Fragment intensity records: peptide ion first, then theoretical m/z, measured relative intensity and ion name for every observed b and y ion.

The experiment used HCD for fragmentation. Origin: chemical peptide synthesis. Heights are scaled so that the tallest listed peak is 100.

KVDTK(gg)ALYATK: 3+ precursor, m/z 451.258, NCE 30
147.113 21 y1
228.171 6 b2
241.634 5 y4^2
248.160 43 y2
298.176 6 y5^2
319.198 45 y3
333.695 1 y6^2
343.198 17 b3
343.695 6 b5^2
379.214 5 b6^2
435.756 2 b7^2
444.245 15 b4
454.764 5 y7^2
482.261 100 y4
505.287 5 y8^2
562.801 1 y9^2
595.345 61 y5
603.330 1 b10^2
612.335 3 y10^2
666.382 72 y6
686.383 8 b5
757.420 15 b6
870.504 5 b7
908.520 1 y7

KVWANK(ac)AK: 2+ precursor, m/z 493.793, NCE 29
147.113 5 y1
218.150 3 y2
228.171 11 b2
287.171 1 y5^2
380.211 3 y6^2
385.221 3 b6^2
388.255 4 y3
414.250 3 b3
485.287 22 b4
502.298 10 y4
573.336 24 y5
759.415 100 y6
769.436 2 b6
840.473 3 b7
858.483 36 y7

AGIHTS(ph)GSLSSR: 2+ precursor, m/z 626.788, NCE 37
175.119 75 y1
242.150 10 b3
262.151 29 y2
349.183 38 y3
379.209 100 b4
462.267 65 y4
480.257 40 b5
506.216 29 y9^2
606.321 11 y6
773.319 20 y7
874.367 24 y8

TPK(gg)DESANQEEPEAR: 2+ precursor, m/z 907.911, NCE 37
175.119 20 y1
199.108 8 b2
246.156 44 y2
375.199 3 y3
441.246 30 b3
472.251 100 y4
556.273 11 b4
601.294 33 y5
685.315 6 b5
730.337 21 y6
772.347 3 b6
808.861 3 y13^2
843.384 5 b7
857.387 25 y14^2
858.395 21 y7
972.438 34 y8
1043.475 34 y9
1085.486 2 b9
1130.507 56 y10
1214.528 2 b10
1259.550 39 y11
1374.577 73 y12
1616.715 15 y13

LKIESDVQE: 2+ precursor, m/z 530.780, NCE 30
148.060 100 y1
242.186 18 b2
276.119 25 y2
343.690 8 b6^2
355.270 8 b3
393.224 9 b7^2
457.253 8 b8^2
484.313 13 b4
571.345 7 b5
686.372 72 b6
785.440 52 b7
913.499 22 b8